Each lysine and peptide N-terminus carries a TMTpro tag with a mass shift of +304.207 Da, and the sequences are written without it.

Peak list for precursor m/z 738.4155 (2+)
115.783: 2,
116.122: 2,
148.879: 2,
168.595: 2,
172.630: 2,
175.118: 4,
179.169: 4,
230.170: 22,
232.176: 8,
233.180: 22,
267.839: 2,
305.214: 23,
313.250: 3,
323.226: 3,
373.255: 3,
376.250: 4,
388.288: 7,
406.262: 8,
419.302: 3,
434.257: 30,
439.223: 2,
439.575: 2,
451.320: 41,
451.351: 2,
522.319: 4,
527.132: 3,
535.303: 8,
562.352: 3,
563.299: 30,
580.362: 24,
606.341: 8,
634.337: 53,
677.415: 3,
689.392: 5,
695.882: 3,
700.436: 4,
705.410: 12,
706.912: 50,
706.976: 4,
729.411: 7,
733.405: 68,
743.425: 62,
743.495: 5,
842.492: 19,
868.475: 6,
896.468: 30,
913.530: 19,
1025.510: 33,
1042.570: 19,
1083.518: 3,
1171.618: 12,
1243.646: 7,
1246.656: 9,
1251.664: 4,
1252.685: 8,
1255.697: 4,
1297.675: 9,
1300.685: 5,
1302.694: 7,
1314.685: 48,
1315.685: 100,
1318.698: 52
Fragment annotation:
305.21: whole tag
406.26: a1
434.26: b1
451.32: y1
535.30: a2
562.35: y2-H2O
563.30: b2
580.36: y2
606.34: a3
634.34: b3
705.41: a4
729.41: parent-H2O^2
733.41: b4
743.43: y3
842.49: y4
868.48: a5
896.47: b5
913.53: y5
1025.51: b6
1042.57: y6
Possible peptides:
- EEAVYEK, 99%
Modified residues: only the fixed ones | Monoisotopic mass: 1474.8165 Da | Cleavages seen: 6 of 6 | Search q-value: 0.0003 | Protein: Titin (Ttn, A2ASS6) | Protein positions: 9947-9953 | Organism: Mus musculus | Neutral mass: 1474.816 Da

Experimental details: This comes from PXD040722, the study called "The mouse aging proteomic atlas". The sample originates from Mus musculus. Protease used: trypsin. Data acquired on Orbitrap Fusion Lumos.